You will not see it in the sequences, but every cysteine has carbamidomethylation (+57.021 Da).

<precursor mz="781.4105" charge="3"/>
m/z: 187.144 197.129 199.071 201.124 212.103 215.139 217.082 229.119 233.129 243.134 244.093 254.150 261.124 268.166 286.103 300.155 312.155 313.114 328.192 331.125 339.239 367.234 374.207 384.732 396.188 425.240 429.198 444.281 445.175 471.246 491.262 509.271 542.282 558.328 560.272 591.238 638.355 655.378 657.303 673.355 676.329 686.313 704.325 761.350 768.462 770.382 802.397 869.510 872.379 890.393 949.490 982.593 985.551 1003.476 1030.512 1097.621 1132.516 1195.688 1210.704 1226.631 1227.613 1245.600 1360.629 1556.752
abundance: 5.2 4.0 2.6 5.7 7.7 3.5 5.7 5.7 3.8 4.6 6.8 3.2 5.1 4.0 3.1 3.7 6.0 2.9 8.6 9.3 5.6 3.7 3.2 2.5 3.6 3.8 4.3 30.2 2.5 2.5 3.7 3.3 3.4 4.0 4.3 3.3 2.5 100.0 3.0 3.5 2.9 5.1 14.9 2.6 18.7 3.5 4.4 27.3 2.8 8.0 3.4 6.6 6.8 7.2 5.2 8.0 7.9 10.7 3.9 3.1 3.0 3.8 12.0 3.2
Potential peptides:
1. GGESPYLGEIELDLTLPNPSLK 0.99
Elemental formula: C105H168N24O36
Precursor mass error: +1.9 ppm
Intensity explained: 83%
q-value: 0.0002
Taxon: Psylliodes chrysocephalus
Measured neutral mass: 2341.210 Da
Residues the ladder does not order: G1-E3, P5-Y6, P19-K22
Assignments: 444.281 y4, 558.328 y5, 655.378 y6, 328.192 y6^2+, 768.462 y7, 384.732 y7^2+, 869.510 y8, 982.593 y9, 1097.621 y10, 1210.704 y11, 244.093 b3, 331.125 b4, 591.238 b6, 704.325 b7, 761.350 b8, 890.393 b9, 1003.476 b10, 1132.516 b11, 1245.600 b12, 1360.629 b13, 638.355 y6-NH3, 313.114 b4-H2O, 686.313 b7-H2O, 872.379 b9-H2O, 1556.752 b15-H2O, 676.329 a7, 187.144 LT-CO internal, 197.129 LT-H2O internal, 199.071 ES-H2O internal, 201.124 SL internal, 212.103 PN internal, 215.139 LT internal, 217.082 ES internal, 229.119 LD internal, 233.129 PY-CO internal, 243.134 EI internal, 261.124 PY internal, 300.155 LGE internal, 374.207 PYL internal, 396.188 PNPS internal, 429.198 GEIE internal, 471.246 IELD internal, 509.271 PNPSL internal, 560.272 PYLGE internal, 673.355 PYLGEI internal

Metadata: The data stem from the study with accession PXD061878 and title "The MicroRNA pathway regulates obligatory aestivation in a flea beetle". The sample was prepared from Psylliodes chrysocephalus. Conditions of this sample: material: whole body, adult females (pool of 4). Proteins were cut into peptides with trypsin. Acquired on Q Exactive with HCD.